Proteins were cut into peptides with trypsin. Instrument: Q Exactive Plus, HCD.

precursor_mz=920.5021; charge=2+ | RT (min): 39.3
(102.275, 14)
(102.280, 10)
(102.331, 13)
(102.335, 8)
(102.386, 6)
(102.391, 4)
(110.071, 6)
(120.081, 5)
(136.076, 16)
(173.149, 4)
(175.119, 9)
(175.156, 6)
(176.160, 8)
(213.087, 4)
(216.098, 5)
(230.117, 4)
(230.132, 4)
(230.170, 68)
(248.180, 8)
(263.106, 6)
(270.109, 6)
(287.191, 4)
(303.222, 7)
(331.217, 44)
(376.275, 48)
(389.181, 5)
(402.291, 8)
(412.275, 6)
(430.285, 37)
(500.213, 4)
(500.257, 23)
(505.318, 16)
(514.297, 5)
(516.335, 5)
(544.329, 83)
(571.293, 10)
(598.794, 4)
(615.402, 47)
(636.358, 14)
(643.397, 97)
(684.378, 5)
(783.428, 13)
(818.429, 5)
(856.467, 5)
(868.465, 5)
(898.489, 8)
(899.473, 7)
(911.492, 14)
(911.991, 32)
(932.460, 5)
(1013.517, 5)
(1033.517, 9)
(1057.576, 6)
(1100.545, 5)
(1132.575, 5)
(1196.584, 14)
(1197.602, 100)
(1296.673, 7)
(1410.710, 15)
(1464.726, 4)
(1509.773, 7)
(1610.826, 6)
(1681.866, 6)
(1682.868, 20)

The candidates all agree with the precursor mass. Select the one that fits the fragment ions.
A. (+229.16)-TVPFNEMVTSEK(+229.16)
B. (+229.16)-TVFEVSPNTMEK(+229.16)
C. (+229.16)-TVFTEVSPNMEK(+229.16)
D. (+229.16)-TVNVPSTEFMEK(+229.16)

D, namely (+229.16)-TVNVPSTEFMEK(+229.16). Ion types: b and y; matched: 7 for A, 8 for B, 8 for C and 16 for D.

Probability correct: 0.99
Peak labels: 1197.602: y8; 643.397: b4; 544.329: b3; 230.170: tag ion; 376.275: y1; 615.402: a4; 331.217: b1; 430.285: b2; 911.991: prec-NH3(2+); 505.318: y2; 1410.710: y10; 911.492: prec-H2O(2+); 636.358: y3; 783.428: y4; 402.291: a2; 1296.673: y9; 303.222: a1; 1509.773: y11; 1057.576: b8; 412.275: b2-H2O; 120.081: imm. F; 1100.545: y7; 1013.517: y6; 516.335: a3; 1464.726: b11